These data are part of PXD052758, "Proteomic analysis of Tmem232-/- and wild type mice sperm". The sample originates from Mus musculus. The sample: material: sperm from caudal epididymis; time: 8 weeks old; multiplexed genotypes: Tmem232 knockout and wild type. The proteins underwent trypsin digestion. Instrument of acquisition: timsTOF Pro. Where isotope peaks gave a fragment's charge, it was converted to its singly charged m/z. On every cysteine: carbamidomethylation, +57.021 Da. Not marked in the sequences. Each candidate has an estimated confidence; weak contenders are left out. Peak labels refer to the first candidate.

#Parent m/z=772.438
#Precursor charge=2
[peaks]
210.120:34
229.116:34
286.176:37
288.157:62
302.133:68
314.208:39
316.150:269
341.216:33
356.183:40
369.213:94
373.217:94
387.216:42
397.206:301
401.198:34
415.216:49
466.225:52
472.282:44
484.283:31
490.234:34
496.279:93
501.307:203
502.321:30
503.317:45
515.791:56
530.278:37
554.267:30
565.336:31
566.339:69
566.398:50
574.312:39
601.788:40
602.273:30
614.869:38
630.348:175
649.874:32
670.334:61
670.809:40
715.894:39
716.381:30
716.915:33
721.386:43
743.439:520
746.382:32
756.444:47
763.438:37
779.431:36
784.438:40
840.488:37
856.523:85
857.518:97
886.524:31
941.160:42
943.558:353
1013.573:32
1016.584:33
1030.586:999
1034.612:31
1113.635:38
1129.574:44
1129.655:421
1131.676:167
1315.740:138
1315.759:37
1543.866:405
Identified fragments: 373.22 (y3 +PTR) | 501.31 (y4 +K) | 630.35 (y5 +E) | 743.44 (y6 +L) | 856.52 (y7 +L) | 943.56 (y8 +S) | 472.28 (y8(2+)) | 1030.59 (y9 +S) | 515.79 (y9(2+)) | 1129.66 (y10 +V) | 565.34 (y10(2+)) | 614.87 (y11(2+) +V) | 1315.76 (y12 +S) | 715.89 (y13(2+) +D) | 229.12 (b2 +LD) | 316.15 (b3 +S) | 415.22 (b4 +V) | 484.28 (y4-17) | 1013.57 (y9-17) | 649.87 (y12-17(2+)) | 397.21 (b4-18) | 496.28 (b5-18) | 670.33 (b7-18) | 288.16 (a3) | 763.44 (parent-18(2+)) | 1543.87 (parent) | 286.18 (internal SVV) | 302.13 (internal DSV) | 314.21 (internal SLL)
Putative IDs:
#1 LDSVVSSLLEKPTR: 0.99
Intensity explained: 73%
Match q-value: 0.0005
Protein: Lysosomal alpha-mannosidase (Man2b1, O09159)
Termini: one end was not made by the enzyme